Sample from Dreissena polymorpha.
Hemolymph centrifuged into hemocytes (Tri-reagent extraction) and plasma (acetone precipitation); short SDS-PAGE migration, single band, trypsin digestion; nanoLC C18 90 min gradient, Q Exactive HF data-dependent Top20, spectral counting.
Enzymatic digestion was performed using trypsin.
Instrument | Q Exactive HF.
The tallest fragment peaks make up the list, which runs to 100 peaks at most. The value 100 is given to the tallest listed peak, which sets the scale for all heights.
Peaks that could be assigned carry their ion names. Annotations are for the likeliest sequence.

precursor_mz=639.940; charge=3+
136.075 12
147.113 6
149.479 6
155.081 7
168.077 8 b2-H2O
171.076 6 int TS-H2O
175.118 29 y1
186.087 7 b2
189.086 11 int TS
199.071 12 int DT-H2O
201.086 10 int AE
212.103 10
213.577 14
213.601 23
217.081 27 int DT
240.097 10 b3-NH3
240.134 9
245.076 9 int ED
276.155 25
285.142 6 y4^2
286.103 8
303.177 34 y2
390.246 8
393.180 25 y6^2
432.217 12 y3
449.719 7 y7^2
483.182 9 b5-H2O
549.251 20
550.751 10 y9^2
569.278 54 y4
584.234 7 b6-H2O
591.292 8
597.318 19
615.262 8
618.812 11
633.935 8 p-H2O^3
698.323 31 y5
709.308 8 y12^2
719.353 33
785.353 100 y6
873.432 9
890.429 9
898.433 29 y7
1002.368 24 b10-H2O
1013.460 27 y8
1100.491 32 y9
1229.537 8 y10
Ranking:
* QGAEDTSESDISEHEQR - firm
Mods: none | Intensity explained: 70% | Bond coverage: 12 of 16 | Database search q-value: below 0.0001 | Organism: Dreissena polymorpha | Precursor neutral mass: 1916.798 Da